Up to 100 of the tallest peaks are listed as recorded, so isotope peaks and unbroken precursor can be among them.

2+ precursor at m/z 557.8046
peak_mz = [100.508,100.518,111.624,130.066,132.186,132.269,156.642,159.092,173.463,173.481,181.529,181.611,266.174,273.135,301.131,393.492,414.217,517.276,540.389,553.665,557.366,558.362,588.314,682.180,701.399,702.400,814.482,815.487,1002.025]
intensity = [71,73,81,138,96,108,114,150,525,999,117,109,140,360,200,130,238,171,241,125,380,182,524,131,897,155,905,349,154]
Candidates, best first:
* NWLIAENVR	99%
Modified residues: none | Chemical formula: C50H79N15O14 | Monoisotopic mass: 1113.5931 Da | Backbone bonds with an ion: 4 of 8 | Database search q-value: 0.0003 | Organism: Schizosaccharomyces japonicus | Neutral mass: 1113.595 Da | Order not fixed by the main ion series: N1-W2, E6-R9
Annotation:
159.092  Imm-W
273.135  a2
301.131  b2
414.217  b3
517.276  y4
588.314  y5
701.399  y6
702.400  y6 13C
814.482  y7
815.487  y7 13C

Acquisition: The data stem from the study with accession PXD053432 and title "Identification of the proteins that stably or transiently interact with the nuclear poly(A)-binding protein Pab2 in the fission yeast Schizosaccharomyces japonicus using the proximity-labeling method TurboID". In terms of species, the sample is from Schizosaccharomyces japonicus. The peptides come from proteins digested with trypsin. Instrument: Orbitrap Fusion (fragmentation by HCD).